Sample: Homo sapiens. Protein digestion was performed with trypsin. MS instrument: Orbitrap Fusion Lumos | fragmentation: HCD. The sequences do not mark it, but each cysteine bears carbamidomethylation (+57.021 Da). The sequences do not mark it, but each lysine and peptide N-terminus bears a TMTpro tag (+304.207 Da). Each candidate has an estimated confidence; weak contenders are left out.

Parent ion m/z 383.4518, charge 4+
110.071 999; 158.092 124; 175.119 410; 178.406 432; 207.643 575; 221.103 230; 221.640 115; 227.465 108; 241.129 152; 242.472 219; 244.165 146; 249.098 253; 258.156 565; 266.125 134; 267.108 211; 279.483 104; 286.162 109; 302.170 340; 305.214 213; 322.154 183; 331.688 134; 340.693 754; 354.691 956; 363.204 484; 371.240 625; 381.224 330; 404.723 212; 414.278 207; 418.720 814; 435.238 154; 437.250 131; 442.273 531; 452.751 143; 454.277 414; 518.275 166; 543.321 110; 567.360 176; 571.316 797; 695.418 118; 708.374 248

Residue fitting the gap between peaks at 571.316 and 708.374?
Here the gap is 137.058, a match for histidine (H) with its residue mass of 137.059.

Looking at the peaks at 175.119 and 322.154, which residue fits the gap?
The step is 147.035; methionine (M) with oxidation has residue mass 147.035 and matches it.

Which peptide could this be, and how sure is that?
HEHQLM[Oxidation]LM[Oxidation]R
Chance of being right: 99%
Also possible: nothing close

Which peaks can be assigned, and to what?
175.12 (y1) | 322.15 (y2) | 435.24 (y3) | 442.27 (b1) | 221.64 (b1^2) | 571.32 (b2) | 286.16 (b2^2) | 708.37 (b3) | 354.69 (b3^2) | 418.72 (b4^2) | 279.48 (b4^3) | 158.09 (y1-NH3) | 258.16 (y2-CH4SO) | 371.24 (y3-CH4SO) | 518.28 (y4-CH4SO) | 414.28 (a1) | 543.32 (a2) | 249.10 (EH-H2O internal) | 266.13 (HQ internal) | 267.11 (EH internal) | 110.07 (Imm-H) | 305.21 (intact tag)

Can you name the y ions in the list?
y1, y2 and y3.